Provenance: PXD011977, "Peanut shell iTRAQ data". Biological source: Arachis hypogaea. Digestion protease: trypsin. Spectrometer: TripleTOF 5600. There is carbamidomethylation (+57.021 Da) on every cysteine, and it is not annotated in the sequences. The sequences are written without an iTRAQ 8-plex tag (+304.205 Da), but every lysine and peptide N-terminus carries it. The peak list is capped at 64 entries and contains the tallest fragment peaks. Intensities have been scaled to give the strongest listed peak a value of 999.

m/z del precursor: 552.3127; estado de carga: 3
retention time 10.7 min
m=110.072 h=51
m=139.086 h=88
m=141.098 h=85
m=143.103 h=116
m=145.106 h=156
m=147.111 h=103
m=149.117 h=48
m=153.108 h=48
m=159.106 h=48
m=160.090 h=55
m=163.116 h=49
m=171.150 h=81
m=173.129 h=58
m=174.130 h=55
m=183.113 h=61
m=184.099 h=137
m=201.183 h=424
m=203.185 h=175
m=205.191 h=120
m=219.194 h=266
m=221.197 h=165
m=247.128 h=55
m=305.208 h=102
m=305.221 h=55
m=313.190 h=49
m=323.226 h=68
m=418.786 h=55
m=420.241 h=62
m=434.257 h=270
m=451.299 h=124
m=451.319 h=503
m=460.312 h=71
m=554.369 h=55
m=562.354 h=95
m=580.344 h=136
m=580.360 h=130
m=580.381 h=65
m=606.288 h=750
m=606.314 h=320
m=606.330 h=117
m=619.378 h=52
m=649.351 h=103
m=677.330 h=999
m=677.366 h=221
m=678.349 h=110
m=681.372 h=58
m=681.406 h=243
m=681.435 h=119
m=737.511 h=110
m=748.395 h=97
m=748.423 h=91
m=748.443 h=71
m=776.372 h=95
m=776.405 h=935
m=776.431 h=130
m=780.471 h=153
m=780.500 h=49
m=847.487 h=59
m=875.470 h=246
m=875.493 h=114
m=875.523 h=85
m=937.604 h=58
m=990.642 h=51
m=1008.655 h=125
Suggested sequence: EGDAVVVTEK
Confidence: 99%
Modified residues: only the fixed ones
Molecular formula: C58[13C]14H123N17[15N]2O24
Calculated mass: 1653.9399 Da
Bond coverage: 8 of 9
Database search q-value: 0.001
Neutral mass: 1653.916 Da
Peak labels: 451.319: y1; 580.360: y2; 681.406: y3; 780.471: y4; 434.257: b1; 606.314: b3; 677.330: b4; 776.405: b5; 875.470: b6; 562.354: y2-H2O